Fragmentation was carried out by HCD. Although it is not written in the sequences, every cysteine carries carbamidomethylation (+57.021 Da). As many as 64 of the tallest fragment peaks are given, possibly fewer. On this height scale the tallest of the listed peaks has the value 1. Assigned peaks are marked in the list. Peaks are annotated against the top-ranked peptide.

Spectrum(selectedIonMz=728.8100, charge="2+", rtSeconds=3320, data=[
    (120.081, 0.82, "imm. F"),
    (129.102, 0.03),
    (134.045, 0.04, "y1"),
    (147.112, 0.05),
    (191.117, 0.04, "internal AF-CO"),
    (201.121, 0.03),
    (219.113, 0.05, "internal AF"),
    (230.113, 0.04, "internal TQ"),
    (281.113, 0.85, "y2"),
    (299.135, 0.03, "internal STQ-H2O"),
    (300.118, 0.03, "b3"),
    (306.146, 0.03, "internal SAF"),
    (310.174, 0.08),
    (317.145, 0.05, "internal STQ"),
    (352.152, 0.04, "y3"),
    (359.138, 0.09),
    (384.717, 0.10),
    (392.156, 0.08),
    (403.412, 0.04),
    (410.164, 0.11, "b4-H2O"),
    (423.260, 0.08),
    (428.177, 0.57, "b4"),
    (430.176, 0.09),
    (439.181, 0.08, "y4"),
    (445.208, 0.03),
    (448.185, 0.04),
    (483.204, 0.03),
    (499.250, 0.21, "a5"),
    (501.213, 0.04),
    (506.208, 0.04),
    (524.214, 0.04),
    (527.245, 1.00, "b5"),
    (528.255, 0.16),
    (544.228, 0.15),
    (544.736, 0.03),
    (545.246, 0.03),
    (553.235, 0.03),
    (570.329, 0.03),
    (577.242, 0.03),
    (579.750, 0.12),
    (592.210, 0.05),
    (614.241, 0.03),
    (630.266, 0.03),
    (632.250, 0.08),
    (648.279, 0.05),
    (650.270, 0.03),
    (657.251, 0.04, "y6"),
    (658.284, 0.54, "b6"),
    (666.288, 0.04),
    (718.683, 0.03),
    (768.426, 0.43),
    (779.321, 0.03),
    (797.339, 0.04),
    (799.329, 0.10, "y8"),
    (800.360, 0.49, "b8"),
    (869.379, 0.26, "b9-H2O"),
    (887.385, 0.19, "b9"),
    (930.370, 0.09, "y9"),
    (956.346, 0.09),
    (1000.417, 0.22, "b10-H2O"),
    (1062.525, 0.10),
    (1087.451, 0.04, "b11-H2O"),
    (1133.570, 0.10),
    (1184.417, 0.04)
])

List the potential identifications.
* (-17.03)-QSTQVMAASMSAFD: near certain, 99%

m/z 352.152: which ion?
At m/z 352.152: y3, corresponding to the last 3 residues (AFD), charge 1+.